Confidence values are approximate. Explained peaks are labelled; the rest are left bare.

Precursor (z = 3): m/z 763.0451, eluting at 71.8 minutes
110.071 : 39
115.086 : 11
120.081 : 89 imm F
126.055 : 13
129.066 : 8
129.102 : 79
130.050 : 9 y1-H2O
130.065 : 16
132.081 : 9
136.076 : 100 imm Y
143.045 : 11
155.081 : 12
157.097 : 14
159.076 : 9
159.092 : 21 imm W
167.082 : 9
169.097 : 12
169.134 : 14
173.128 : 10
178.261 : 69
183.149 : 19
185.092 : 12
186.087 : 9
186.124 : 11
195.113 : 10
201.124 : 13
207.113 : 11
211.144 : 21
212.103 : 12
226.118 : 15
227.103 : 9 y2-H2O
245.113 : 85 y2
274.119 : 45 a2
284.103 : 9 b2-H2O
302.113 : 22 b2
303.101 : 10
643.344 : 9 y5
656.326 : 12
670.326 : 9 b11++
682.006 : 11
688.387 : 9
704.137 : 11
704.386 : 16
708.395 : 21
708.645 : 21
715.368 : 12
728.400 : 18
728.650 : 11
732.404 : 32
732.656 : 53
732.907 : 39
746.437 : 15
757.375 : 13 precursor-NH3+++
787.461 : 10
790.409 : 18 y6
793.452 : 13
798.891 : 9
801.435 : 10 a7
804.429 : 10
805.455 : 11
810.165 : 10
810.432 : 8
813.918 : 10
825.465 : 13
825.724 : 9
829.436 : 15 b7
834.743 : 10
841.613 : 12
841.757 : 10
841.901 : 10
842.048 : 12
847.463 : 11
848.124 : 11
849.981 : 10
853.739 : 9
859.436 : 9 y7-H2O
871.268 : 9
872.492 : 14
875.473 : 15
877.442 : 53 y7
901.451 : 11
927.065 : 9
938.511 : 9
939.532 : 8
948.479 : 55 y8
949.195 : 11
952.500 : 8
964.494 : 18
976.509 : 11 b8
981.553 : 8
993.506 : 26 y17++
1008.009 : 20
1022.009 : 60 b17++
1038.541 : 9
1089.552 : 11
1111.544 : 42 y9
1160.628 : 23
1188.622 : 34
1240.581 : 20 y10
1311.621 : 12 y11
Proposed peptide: DWSGRKVFAEYASFRLEPE [0.99]
Mods: none
Formula: C105H151N27O31
Error: +2.9 ppm
Explained intensity: 39%
Cleavages seen: 10 of 18
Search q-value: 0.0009
Precursor neutral mass: 2286.113 Da

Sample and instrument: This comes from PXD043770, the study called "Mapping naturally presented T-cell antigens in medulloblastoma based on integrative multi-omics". Material from Homo sapiens was analysed. Sample details: material: brain tumor tissue; clinical group: medulloblastoma; extract: HLA class II immunoprecipitation (Tü39 and L243). Enzyme field: none; sample not digested. Setup: Orbitrap Fusion Lumos, HCD.